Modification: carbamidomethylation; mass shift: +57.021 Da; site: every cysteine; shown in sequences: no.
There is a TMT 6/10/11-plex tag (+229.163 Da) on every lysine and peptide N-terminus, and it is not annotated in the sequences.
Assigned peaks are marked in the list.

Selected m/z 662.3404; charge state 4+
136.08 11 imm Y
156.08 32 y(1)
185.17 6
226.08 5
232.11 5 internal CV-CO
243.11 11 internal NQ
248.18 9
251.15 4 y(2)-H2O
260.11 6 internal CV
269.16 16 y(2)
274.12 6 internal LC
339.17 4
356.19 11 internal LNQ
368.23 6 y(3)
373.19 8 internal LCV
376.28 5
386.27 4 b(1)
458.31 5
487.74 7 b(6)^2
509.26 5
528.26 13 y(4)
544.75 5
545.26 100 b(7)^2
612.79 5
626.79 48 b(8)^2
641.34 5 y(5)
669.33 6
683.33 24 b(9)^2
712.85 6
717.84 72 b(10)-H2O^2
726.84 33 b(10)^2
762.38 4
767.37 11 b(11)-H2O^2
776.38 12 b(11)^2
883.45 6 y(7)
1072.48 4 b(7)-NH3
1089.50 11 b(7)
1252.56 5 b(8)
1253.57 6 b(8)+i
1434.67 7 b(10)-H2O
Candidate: RMPCAEDYLSVVLNQLCVLH
Confidence: almost certain
Formula: C112[13C]4H189N30[15N]O33S3; Precursor error: -0.2 ppm; Share of listed intensity explained: 88%; Cleavages seen: 13 of 19; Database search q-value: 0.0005; Observed mass: 2645.332 Da

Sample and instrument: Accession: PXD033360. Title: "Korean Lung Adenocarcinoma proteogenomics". The biological source of the sample is Homo sapiens. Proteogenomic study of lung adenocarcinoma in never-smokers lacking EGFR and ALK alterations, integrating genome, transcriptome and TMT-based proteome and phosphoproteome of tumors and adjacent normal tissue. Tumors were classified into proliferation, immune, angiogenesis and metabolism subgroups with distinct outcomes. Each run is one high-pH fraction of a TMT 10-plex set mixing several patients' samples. Experimental condition: material: lung tissue; clinical group: never-smoker lung adenocarcinoma without EGFR or ALK alteration; extract: tryptic peptides, high-pH reversed-phase fraction, global proteome; fraction: 20. Peptides were generated by digestion with trypsin. Fragmentation: HCD; instrument: Q Exactive.